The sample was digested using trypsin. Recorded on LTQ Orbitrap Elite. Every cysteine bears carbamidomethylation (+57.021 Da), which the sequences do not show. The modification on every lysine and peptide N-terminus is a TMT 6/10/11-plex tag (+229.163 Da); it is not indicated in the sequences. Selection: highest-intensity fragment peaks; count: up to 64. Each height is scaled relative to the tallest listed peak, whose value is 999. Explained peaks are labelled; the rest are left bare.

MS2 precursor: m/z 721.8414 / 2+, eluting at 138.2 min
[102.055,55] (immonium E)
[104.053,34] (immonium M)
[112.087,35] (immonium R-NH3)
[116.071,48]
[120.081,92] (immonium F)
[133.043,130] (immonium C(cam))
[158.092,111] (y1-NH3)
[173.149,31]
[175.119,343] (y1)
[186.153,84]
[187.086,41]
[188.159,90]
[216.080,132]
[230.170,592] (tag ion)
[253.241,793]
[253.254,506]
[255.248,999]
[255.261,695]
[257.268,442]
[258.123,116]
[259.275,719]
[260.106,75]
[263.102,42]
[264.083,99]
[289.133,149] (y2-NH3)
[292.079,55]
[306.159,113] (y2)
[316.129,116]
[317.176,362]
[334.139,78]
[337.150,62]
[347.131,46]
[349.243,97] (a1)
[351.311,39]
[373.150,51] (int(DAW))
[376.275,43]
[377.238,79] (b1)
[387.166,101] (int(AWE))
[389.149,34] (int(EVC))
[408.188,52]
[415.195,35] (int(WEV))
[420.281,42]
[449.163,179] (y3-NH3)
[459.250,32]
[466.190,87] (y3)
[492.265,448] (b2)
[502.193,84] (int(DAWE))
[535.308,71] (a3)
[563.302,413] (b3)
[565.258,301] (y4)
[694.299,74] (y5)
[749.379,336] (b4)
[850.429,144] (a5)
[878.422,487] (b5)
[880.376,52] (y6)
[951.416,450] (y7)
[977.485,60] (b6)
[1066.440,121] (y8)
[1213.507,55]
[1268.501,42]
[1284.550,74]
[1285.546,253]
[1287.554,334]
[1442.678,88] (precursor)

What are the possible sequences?
  FDAWEVCMR 0.99

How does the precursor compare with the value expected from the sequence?
The calculated value is m/z 721.8415, and the resulting error is -0.2 ppm.

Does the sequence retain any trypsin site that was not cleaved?
No missed sites.

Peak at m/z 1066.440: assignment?
m/z 1066.440 is y8: the last 8 residues (DAWEVCMR), charge 1+.